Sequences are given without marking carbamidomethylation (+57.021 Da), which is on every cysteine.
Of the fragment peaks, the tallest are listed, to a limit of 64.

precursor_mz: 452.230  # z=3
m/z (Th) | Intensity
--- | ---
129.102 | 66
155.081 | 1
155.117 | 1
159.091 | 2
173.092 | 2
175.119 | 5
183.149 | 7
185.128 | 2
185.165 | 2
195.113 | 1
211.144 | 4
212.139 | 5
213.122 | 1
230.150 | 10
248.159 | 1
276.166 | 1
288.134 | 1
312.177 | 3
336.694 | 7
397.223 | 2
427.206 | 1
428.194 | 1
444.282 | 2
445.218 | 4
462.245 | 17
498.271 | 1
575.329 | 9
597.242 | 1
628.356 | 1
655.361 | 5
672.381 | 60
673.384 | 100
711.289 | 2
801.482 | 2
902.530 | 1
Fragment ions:
  175.119 y1
  312.177 y2
  427.206 y3
  185.165 a2
Peptide: VLQDASNSIDHR (confidence 0.90)
Calculated monoisotopic mass: 1353.6637 Da; Matched intensity: 3%; Order not fixed by the main ion series: V1-I9

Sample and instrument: The study provides deep proteomes of cell line models used in SARS-CoV-2 research (Calu-3, Caco-2, ACE2-transfected A549, Vero E6) and follows proteome changes upon SARS-CoV-2 infection of Vero E6 cells. It also builds spectral libraries for DIA and PRM assays of viral proteins. Experimental condition: material: cells. The proteins underwent trypsin digestion. Instrument for these spectra: Orbitrap Fusion Lumos.